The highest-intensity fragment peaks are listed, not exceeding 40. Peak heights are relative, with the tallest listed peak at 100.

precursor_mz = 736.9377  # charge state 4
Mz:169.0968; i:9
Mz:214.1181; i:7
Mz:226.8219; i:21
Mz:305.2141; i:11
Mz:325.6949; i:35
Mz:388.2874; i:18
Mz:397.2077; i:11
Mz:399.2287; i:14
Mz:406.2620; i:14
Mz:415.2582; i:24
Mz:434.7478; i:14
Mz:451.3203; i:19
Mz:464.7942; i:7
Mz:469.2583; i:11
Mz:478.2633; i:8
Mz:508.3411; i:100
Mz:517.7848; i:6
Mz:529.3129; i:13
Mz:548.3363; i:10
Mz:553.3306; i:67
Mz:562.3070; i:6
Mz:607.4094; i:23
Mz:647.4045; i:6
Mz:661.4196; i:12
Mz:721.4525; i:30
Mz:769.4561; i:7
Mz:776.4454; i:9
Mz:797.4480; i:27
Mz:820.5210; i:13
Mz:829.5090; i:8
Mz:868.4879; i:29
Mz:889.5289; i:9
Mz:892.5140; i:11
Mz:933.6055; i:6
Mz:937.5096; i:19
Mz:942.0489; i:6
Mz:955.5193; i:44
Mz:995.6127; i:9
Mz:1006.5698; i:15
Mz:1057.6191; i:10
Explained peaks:
451.3203,y1+ +K[TMTpro]
508.3411,y2+ +G
607.4094,y3+ +V
721.4525,y4+ +N
820.5210,y5+ +V
933.6055,y6+ +I
995.6127,y13++
406.2620,b1+ +[TMTpro]-T
553.3306,b2+ +F
797.4480,b4+ +PF
868.4879,b5+ +A
955.5193,b6+ +S
892.5140,b11++
942.0489,b12++ +V
1006.5698,b13++ +E
937.5096,b6-H2O+
769.4561,a4+
169.0968,internal PA
214.1181,internal VN
397.2077,internal PALD
548.3363,internal DK[TMTpro]
647.4045,internal DK[TMTpro]V
661.4196,internal LDK[TMTpro]
776.4454,internal DK[TMTpro]VE
829.5090,internal PALDK[TMTpro]
305.2141,cleaved tag
Putative IDs: {"[TMTpro]-TFPFASPALDK[TMTpro]VEIVNVGK[TMTpro]": "favoured", "[TMTpro]-TFPFASPALDK[TMTpro]VELVNVGK[TMTpro]": "outside chance"}

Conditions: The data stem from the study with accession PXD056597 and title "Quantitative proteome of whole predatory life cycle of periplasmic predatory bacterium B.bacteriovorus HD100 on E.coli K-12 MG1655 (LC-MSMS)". In terms of species, the sample is from Bdellovibrio bacteriovorus HD100. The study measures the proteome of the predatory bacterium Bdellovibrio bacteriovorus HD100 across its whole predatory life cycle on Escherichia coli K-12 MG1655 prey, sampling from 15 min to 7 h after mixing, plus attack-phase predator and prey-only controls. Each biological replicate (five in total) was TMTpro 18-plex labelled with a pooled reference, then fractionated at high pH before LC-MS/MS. Recorded for this sample: strain: HD100 and K-12 MG1655; material: cell pellet; genotype: wild type; medium: Ca/HEPES buffer. Digestion was done with trypsin. Instrument | Orbitrap Fusion Lumos.